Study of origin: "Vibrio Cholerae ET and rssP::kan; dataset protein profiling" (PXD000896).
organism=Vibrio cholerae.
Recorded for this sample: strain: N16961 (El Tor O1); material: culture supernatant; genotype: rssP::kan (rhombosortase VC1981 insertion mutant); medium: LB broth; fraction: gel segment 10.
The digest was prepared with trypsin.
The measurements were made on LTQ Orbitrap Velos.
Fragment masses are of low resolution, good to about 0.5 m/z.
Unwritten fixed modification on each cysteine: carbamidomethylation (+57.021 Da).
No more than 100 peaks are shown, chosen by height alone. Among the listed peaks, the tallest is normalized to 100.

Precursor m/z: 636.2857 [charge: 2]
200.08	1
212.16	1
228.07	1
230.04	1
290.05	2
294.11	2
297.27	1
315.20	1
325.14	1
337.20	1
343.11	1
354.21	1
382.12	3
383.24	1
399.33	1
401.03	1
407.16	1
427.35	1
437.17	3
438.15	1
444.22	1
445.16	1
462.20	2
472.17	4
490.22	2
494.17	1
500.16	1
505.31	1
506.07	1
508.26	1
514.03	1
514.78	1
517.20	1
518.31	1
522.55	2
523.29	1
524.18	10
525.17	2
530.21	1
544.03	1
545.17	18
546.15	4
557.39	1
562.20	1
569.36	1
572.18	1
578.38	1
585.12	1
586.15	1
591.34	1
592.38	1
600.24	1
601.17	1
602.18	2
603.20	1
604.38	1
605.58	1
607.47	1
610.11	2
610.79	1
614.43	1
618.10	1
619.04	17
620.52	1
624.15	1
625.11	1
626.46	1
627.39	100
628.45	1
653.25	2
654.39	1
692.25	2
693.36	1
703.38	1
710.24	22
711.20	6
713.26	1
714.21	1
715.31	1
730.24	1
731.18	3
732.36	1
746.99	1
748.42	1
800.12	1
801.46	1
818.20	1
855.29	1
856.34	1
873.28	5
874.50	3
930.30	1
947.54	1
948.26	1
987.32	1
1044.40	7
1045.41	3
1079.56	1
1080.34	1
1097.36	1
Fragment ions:
290.05  y2
437.17  y3
524.18  y4
653.25  y5
710.24  y6
873.28  y7
1044.40  y9
619.04  b6
692.25  y6-H2O
382.12  b4-NH3
545.17  b5-NH3
602.18  b6-NH3
731.18  b7-NH3
627.39  p-H2O 2+
383.24  b4-NH3 isotope
438.15  y3 isotope
525.17  y4 isotope
546.15  b5-NH3 isotope
603.20  b6-NH3 isotope
654.39  y5 isotope
693.36  y6-H2O isotope
711.20  y6 isotope
732.36  b7-NH3 isotope
1045.41  y9 isotope
Likeliest peptide: QVGNYGESFDR
Estimated probability: 99%
PTMs: none; Matched intensity: 79%; Backbone bonds with an ion: 7 of 10; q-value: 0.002; Neutral mass: 1270.557 Da; Order taken from the database: Q1-V2, G3-N4, D10-R11